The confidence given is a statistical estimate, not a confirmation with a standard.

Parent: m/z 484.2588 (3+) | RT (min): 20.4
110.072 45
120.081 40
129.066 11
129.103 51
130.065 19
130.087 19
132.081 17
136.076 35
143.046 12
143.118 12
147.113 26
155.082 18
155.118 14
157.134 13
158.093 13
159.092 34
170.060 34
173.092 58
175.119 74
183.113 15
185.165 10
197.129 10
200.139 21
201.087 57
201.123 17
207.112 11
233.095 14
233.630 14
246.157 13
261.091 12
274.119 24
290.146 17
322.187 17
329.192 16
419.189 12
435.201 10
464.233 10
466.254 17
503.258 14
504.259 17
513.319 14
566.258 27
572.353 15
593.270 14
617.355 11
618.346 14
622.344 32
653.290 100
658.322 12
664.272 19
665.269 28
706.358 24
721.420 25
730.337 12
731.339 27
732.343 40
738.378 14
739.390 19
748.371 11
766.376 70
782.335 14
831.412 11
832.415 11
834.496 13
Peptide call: AGNNM[+15.9949]LLVGVHGPR
Certainty: firm
Modified residues: oxidation on M5
Elemental formula: C61H103N21O18S
Monoisotopic mass: 1449.7511 Da
Mass error: +2.4 ppm
Matched intensity: 16%
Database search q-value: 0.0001
Source protein: Filamin-A (FLNA, P21333)
Residues: 2585-2598
Species: Homo sapiens
Order not shown by the fragments: A1-G2, N3-L6, L7-V8, G9-V10, G12-P13
Peaks accounted for: 110.072 H immonium, 129.066 b2, 158.093 y1-NH3, 175.119 y1, 233.630 y4(2+), 329.192 y3, 466.254 y4, 622.344 y6, 834.496 y8
Likely co-fragmented peptide: AEISFEDR, charge 2, m/z 483.73; its peaks: 201.087 b2, 290.146 y2, 419.189 y3, 566.258 y4, 653.290 y5, 766.376 y6

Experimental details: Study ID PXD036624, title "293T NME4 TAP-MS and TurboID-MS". The specimen is from Homo sapiens. Sample conditions: strain: HEK293T; material: cells; treatment: bait: NME4. The proteins underwent trypsin digestion. The instrument was Q Exactive HF, and the fragmentation method was HCD.